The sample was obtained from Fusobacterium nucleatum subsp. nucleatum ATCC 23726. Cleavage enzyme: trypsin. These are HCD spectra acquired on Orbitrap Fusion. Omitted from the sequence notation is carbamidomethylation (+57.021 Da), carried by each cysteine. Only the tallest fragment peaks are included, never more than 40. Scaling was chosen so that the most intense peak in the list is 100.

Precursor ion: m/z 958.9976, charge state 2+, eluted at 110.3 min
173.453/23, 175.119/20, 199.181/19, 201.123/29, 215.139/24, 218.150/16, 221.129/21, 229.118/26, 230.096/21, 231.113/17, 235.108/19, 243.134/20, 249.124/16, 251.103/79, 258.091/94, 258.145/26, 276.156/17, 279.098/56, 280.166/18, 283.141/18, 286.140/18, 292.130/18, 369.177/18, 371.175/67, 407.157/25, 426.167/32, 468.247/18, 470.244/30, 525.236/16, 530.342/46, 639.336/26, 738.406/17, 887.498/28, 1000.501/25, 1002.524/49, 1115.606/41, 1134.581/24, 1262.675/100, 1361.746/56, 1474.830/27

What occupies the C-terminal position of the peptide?
Lysine, K.

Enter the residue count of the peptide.
17 residues.

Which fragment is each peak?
[(530.34, "y5"), (887.50, "y8"), (1002.52, "y9"), (1115.61, "y10"), (1262.68, "y11"), (1361.75, "y12"), (1474.83, "y13"), (283.14, "b3"), (286.14, "int DAV"), (371.18, "int PCI"), (470.24, "int PCIV")]

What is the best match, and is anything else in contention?
NAPCIVFIDEIDAVGRK
Assignment confidence: 99%

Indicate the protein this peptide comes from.
ATP-dependent zinc metalloprotease FtsH (hflB, D5RDE4), residues 363 to 379.

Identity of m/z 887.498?
m/z 887.498, ion y8, the last 8 residues (EIDAVGRK), charge 1+.

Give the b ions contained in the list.
b3.

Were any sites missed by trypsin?
It contains 1, located after R16.